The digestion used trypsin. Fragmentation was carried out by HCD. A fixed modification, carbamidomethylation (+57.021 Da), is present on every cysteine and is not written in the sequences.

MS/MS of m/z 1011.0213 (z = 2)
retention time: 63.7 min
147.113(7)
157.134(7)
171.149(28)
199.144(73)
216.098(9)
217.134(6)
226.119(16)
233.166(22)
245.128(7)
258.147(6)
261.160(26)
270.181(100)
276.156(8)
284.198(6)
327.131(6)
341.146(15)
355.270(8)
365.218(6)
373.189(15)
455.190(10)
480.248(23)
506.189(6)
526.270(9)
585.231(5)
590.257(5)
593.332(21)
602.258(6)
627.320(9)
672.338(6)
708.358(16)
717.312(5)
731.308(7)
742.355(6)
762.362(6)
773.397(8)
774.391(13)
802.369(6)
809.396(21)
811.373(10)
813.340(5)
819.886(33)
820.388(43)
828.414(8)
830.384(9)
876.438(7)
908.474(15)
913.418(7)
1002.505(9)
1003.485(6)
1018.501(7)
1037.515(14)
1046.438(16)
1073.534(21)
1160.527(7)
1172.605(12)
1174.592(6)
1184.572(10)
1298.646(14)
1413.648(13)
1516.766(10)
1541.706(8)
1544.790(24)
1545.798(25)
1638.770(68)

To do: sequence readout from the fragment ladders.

The uncharged mass of the precursor at m/z 1011.0213 (2+) is 2020.028 Da.

The y ions, taken from the C-terminus, build up from water plus a proton (19.018):
y1 147.113: +128.095 = K
y2 276.156: +129.043 = E
y4 480.248: +204.092 = a gap that fits F + G (order open)
y5 593.332: +113.084 = L/I
y6 708.358: +115.026 = D
y7 809.396: +101.038 = T
y8 908.474: +99.078 = V
y9 1037.515: +129.041 = E
y10 1184.572: +147.057 = F
y12 1413.648: +229.076 = a gap that fits D + N (order open)
y13 1541.706: +128.058 = Q
y14 1638.770: +97.064 = P
Spacing between the final y ion and MH+: 382.27 = a gap that this step does not resolve

Starting from a proton (1.007), the b series reads from the N-terminus:
b2 199.144: +198.137 = tentatively V + V
b3 270.181: +71.037 = A

Joining the ladders at b 270.181 and y 1638.770: 113.09 = L/I

From these steps alone: [gap 198.137]ALPQ[gap 229.076]FEVTDL[gap 204.092]EK. L = Leu or Ile.

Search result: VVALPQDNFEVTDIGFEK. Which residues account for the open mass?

VV accounts for the 198.137 gap (calc. 198.137).
DN accounts for the 229.076 gap (calc. 229.070).
GF accounts for the 204.092 gap (calc. 204.090).
Peptide mass: 2020.015 Da (calculated).

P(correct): 99%
Ion assignments: 147.113 y1; 171.149 a2; 199.144 b2; 226.119 int(PQ); 258.147 y2-H2O; 270.181 b3; 276.156 y2; 284.198 int(VAL); 341.146 int(PQD); 455.190 int(PQDN); 480.248 y4; 506.189 int(DNFE); 593.332 y5; 602.258 int(PQDNF); 708.358 y6; 762.362 y13-H2O++; 809.396 y7; 811.373 y14-NH3++; 819.886 y14++; 820.388 y14++ iso1; 876.438 y15++; 908.474 y8; 1002.505 p-NH3++; 1037.515 y9; 1184.572 y10; 1298.646 y11; 1413.648 y12; 1541.706 y13; 1638.770 y14